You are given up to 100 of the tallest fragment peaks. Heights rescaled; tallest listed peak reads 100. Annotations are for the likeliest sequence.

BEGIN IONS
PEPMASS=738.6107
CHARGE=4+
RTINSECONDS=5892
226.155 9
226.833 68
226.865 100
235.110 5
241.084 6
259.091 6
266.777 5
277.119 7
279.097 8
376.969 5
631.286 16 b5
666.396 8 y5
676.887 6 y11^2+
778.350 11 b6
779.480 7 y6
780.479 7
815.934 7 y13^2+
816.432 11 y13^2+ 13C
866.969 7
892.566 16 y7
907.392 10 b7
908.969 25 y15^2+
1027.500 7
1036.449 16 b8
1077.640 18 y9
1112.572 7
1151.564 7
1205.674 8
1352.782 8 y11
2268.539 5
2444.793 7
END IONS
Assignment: KNC(+57.02)DLFEEVGEYDFQNALIVRYTK [90%]
Mods: carbamidomethylation on C3
Theoretical neutral mass: 2950.4171 Da
Matched intensity: 37%
Cleavages seen: 11 of 23
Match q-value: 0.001
Residues the ladder does not order: K1-L5, G10-E11, Y12-D13, F14-Q15, N16-A17, V20-K24

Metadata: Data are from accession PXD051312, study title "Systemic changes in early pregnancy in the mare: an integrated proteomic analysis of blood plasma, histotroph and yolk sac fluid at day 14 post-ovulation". This sample is of Equus caballus origin. Experimental condition: health: non-pregnant; time: day 14 post-ovulation. The proteins underwent trypsin digestion. Note that fragmentation was by HCD.